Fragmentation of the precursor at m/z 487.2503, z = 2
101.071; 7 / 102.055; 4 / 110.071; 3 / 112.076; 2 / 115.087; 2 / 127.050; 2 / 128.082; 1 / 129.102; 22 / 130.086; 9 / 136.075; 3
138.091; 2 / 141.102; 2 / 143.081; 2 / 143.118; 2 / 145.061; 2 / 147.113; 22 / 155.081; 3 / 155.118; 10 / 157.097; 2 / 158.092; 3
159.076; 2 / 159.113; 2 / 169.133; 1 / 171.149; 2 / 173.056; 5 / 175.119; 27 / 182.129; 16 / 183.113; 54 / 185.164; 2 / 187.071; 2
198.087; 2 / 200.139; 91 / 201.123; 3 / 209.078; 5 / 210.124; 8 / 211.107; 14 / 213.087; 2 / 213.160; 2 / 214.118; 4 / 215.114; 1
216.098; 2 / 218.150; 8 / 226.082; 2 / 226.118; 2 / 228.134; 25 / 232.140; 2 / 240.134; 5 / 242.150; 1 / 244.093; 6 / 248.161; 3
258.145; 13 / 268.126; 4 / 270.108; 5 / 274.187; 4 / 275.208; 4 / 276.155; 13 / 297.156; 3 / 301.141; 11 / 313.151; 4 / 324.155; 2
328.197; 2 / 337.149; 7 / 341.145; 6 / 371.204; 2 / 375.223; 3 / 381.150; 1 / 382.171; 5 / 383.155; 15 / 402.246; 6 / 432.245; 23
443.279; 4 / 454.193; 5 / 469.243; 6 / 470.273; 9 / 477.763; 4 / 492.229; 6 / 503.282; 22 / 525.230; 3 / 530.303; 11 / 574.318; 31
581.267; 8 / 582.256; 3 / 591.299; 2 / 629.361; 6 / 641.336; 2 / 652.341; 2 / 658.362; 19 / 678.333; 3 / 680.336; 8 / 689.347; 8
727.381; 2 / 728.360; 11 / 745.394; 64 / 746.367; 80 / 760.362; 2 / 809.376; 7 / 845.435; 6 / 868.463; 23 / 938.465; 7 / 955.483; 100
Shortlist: {"QVGDAAGVEK": 0.99}
Chemical formula: C40H68N12O16
Backbone bonds with an ion: 9 of 9
Observed mass: 972.486 Da
Stretches of unproven order: none
Marked peaks:
| m/z | ion |
|---|---|
| 147.113 | y1 +K |
| 276.155 | y2 +E |
| 375.223 | y3 +V |
| 432.245 | y4 +G |
| 503.282 | y5 +A |
| 574.318 | y6 +A |
| 689.347 | y7 +D |
| 746.367 | y8 +G |
| 845.435 | y9 +V |
| 228.134 | b2 +QV |
| 129.102 | y1-H2O |
| 130.086 | y1-NH3 |
| 258.145 | y2-H2O |
| 728.360 | y8-H2O |
| 210.124 | b2-H2O |
| 211.107 | b2-NH3 |
| 268.126 | b3-NH3 |
| 382.171 | b4-H2O |
| 383.155 | b4-NH3 |
| 454.193 | b5-NH3 |
| 525.230 | b6-NH3 |
| 581.267 | b7-H2O |
| 582.256 | b7-NH3 |
| 680.336 | b8-H2O |
| 809.376 | b9-H2O |
| 101.071 | a1 |
| 200.139 | a2 |
| 115.087 | internal-AA-CO |
| 143.081 | internal-AA |
| 145.061 | internal-GD-CO |
| 157.097 | internal-VG |
| 159.076 | internal-DA-CO |
| 173.056 | internal-GD |
| 187.071 | internal-DA |
| 244.093 | internal-GDA |
| 102.055 | Imm-E |

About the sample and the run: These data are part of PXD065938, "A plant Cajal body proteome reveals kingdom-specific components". The origin of the sample is Nicotiana benthamiana. The sample: material: leaf nuclear fractions and isolated Cajal bodies; extract: fluorescence-activated sorted nuclei and particles, crosslink reversed; method: label-free, Orbitrap Exploris 480, top20 HCD; pooled peak list. Proteins were cut into peptides with trypsin. Fragment m/z values are singly charged equivalents where a charge could be assigned, and as recorded otherwise.